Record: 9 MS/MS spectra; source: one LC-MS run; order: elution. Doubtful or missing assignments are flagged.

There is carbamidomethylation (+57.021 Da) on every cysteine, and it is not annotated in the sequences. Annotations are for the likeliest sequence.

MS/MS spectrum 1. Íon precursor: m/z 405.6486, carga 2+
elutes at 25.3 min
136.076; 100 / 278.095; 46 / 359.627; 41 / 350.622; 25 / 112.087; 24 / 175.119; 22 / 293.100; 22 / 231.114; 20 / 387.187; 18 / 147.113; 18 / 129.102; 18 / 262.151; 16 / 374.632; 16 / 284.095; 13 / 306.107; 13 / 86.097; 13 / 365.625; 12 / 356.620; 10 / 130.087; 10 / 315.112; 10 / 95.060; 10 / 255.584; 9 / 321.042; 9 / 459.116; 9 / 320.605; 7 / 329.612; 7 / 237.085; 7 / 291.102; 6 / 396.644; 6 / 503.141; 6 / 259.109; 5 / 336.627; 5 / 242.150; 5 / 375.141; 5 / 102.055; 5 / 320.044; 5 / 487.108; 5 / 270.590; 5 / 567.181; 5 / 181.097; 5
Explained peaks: -
Top hit: not identified

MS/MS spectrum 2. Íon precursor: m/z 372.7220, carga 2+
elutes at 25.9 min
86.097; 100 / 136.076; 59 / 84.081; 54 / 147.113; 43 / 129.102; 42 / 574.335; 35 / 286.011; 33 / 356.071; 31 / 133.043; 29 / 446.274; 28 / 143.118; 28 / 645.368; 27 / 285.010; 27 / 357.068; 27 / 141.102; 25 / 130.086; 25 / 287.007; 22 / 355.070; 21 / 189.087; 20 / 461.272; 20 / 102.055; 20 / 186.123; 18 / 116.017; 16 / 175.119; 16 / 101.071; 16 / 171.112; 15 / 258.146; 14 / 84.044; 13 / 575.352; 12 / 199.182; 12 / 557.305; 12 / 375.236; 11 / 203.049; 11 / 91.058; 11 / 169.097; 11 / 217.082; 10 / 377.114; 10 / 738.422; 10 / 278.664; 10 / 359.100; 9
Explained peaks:
175.119	y(1)
375.236	y(3)
446.274	y(4)
574.335	y(5)
645.368	y(6)
171.112	b(2)
557.305	y(5)-NH3
278.664	y(5)-H2O^2
143.118	a(2)
84.044	Imm-Q-NH3
86.097	Imm-L/I
101.071	Imm-Q
Top hit: VAQALSR (0.90)

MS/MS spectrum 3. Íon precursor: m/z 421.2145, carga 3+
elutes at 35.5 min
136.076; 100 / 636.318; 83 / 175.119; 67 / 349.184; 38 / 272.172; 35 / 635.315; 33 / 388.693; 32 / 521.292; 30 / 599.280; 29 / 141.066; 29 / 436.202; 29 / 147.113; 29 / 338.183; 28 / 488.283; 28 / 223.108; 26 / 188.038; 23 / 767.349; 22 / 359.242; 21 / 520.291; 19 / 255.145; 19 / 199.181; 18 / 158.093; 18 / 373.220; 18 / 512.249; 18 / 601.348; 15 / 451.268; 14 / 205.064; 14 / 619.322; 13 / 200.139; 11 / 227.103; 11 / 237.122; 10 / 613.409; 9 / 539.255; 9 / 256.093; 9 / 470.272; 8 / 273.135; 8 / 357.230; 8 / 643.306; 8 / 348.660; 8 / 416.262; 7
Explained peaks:
175.119	y(1)
359.242	y(3)
488.283	y(4)
619.322	y(5)
643.306	b(5)
158.093	y(1)-NH3
470.272	y(4)-H2O
Top hit: KQQEEMEALR (0.70)

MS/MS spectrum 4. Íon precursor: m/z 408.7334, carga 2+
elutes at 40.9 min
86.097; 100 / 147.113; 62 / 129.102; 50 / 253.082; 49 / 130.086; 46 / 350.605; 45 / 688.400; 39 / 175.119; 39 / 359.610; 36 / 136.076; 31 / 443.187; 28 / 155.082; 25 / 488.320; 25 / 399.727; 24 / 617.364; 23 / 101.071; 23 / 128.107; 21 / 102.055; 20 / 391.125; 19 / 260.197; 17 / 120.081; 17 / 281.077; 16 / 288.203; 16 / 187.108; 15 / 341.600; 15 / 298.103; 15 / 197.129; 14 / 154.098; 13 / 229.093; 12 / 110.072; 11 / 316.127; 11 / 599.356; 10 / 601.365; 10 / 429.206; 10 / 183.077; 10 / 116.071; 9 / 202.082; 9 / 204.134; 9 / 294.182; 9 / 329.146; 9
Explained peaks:
175.119	y(1)
288.203	y(2)
488.320	y(4)
617.364	y(5)
688.400	y(6)
329.146	b(3)
599.356	y(5)-H2O
183.077	b(2)-NH3
101.071	a(1)
399.727	precursor-H2O^2
86.097	Imm-L/I
102.055	Imm-E
Top hit: QAESLIR (0.90)

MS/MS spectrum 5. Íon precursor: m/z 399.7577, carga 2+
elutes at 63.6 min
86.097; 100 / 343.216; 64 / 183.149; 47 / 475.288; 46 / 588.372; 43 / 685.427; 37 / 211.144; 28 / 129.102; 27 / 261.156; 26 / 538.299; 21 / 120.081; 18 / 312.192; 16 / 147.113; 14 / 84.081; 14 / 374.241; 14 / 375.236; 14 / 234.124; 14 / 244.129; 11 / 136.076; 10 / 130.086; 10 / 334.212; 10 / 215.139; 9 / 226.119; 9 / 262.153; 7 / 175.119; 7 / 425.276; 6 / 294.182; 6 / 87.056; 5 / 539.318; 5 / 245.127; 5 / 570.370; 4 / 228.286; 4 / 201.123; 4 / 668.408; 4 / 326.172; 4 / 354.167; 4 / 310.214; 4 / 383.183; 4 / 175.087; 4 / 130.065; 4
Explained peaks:
147.113	y(1)
261.156	y(2)
374.241	y(3)
475.288	y(4)
588.372	y(5)
685.427	y(6)
343.216	y(6)^2
211.144	b(2)
425.276	b(4)
129.102	y(1)-H2O
130.086	y(1)-NH3
244.129	y(2)-NH3
334.212	y(6)-H2O^2
183.149	a(2)
215.139	int. LT
294.182	int. PLT-H2O
312.192	int. PLT
539.318	int. PLTLN
84.081	Imm-K-NH3
86.097	Imm-L/I
87.056	Imm-N
Top hit: LPLTLNK (0.95)

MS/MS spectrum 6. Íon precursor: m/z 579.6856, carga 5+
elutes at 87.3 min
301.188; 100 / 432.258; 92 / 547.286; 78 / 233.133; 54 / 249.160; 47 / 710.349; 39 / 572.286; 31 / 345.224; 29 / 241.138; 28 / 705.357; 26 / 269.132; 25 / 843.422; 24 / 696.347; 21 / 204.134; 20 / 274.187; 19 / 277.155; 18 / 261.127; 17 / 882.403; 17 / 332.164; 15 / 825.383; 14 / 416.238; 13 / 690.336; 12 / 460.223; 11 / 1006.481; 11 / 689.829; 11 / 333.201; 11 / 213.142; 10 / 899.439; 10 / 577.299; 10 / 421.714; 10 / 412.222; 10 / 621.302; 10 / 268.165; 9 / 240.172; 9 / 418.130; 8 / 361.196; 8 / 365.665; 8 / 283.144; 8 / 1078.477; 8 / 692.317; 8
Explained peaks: -
Top hit: unknown

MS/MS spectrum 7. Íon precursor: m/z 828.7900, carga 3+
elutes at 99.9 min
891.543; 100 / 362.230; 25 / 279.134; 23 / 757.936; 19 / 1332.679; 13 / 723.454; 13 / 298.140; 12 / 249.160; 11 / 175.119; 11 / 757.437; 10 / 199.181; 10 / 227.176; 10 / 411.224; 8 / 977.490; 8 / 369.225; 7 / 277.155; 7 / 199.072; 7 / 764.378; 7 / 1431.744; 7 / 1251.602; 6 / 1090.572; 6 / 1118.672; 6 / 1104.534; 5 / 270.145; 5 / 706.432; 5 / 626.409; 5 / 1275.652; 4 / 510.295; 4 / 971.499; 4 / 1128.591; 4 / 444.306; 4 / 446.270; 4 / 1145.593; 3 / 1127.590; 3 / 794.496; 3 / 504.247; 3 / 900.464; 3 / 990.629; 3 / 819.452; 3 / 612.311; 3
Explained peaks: -
Top hit: unknown
Some peaks fit a peptide that may have been co-isolated: LLVGGQLNVYMTPPR (2+, m/z 829.46): y(1) 175.119, b(2) 227.176, y(3) 369.225, y(6) 764.378, y(8) 977.490, y(9) 1090.572, y(11) 1275.652, y(12) 1332.679, y(13) 1431.744

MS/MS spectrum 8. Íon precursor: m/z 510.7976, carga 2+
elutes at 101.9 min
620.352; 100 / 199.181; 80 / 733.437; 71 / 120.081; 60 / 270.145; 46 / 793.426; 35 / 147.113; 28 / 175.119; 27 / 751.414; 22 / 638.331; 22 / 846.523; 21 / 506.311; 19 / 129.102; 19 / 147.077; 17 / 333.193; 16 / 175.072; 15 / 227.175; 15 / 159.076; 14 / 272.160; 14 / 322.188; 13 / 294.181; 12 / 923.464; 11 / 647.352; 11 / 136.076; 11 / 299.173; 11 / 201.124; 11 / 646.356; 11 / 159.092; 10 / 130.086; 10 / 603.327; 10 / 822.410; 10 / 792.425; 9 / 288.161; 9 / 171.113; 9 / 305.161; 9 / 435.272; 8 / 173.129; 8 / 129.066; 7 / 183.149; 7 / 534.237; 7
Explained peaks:
175.119	y(1)
322.188	y(2)
435.272	y(3)
506.311	y(4)
620.352	y(5)
733.437	y(6)
846.523	y(7)
175.072	b(2)
305.161	y(2)-NH3
603.327	y(5)-NH3
270.145	b(3)-H2O
147.077	a(2)
173.129	int. SL-CO
199.181	int. LI-CO
201.124	int. SL
227.175	int. LI
299.173	int. INA
120.081	Imm-F
Top hit: SSLINALFR (0.98)

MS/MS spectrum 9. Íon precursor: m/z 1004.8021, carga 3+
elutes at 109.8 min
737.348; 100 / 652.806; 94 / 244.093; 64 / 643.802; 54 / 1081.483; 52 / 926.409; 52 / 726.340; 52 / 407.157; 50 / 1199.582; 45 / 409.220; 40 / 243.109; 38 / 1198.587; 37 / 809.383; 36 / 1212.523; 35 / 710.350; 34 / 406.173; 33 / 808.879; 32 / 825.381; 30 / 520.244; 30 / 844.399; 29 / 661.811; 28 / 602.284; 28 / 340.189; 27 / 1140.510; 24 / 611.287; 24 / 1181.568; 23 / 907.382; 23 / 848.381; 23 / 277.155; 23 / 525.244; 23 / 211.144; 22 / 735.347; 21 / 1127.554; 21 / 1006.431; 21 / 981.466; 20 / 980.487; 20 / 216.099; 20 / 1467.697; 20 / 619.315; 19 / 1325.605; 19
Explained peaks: -
Top hit: unidentified

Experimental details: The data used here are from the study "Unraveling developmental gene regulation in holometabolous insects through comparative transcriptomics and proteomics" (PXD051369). Species of origin: Bombyx mori. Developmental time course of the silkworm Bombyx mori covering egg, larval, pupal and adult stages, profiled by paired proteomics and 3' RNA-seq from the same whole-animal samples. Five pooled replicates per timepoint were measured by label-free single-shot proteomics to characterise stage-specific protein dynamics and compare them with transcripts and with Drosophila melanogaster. The sample: material: whole animal; time: egg, freshly laid (white); stage: egg. Proteins were subjected to digestion with trypsin. Instrument: Orbitrap Exploris 480 (fragmentation by HCD).